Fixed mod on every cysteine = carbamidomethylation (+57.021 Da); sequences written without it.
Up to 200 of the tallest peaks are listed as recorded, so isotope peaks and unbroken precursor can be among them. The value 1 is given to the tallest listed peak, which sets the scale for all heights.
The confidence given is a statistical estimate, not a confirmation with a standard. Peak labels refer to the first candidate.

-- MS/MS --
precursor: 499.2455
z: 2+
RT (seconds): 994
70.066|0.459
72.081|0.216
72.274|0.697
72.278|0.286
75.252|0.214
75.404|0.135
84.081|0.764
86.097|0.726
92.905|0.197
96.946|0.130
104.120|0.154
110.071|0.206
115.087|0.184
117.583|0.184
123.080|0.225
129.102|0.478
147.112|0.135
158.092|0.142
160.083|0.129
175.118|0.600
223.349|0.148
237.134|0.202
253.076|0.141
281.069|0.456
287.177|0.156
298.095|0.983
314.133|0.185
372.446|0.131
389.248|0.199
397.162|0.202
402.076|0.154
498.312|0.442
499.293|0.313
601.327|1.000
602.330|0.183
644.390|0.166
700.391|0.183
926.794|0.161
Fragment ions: 175.12 y1; 389.25 y3; 601.33 y5; 700.39 y6; 298.10 b2; 397.16 b3; 158.09 y1-NH3; 237.13 internal HV; 314.13 internal PDT; 70.07 P immonium; 72.08 V immonium; 86.10 L/I immonium; 110.07 H immonium; 602.33 y5+i
Match: CHVPDTIR
Assignment confidence: almost certain
Theoretical neutral mass: 996.4811 Da | Precursor error: -4.7 ppm | Cleavages seen: 4 of 7 | Precursor neutral mass: 996.476 Da | Order not shown by the fragments: C1-H2, P4-D5, T6-I7

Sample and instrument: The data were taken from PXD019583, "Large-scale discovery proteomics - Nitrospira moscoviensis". Species: Nitrospira moscoviensis. Conditions of this sample: run type: fraction series; strain: M-1; genome: NZ_CP011801.1; material: cells; medium: NOB mineral salts medium with nitrite; setting: membrane bioreactor, steady state; extract: soluble protein fraction, high pH reversed-phase fractionated; fraction: high pH fraction 8. Digestion protease: trypsin. Instrument | Q Exactive.